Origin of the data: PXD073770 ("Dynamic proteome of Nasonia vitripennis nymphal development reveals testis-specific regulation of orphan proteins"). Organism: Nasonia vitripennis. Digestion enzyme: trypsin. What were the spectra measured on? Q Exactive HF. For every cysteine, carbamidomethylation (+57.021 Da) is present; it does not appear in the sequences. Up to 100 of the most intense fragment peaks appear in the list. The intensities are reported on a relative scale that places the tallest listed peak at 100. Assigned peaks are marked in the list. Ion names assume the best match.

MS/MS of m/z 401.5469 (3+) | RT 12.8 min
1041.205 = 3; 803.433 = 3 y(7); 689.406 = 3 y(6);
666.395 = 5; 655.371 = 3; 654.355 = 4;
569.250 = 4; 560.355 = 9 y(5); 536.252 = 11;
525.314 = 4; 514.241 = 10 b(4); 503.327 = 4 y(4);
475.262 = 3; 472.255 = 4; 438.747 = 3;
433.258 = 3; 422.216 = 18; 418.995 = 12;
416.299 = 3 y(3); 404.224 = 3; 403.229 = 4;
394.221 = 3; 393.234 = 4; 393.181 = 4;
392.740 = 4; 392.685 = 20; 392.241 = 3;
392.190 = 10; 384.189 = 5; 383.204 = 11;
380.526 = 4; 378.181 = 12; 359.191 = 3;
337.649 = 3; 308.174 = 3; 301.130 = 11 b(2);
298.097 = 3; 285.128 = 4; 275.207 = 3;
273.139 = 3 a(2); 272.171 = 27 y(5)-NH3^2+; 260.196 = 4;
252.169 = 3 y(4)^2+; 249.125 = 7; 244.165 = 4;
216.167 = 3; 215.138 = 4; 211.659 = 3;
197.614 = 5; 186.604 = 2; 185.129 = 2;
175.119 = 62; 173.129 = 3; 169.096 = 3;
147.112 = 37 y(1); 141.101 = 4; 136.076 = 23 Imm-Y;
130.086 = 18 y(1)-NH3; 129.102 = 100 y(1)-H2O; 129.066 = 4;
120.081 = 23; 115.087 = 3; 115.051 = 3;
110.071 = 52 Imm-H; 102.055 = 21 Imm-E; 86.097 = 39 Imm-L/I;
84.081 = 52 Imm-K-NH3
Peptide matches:
- HYVNEGSLRK (0.98)
Modifications: none; Molecular formula: C52H83N17O16; Theoretical neutral mass: 1201.6204 Da; Intensity explained: 57%; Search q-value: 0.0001; Precursor neutral mass: 1201.619 Da; Residues whose order the peaks leave open: H1-Y2, L8-R9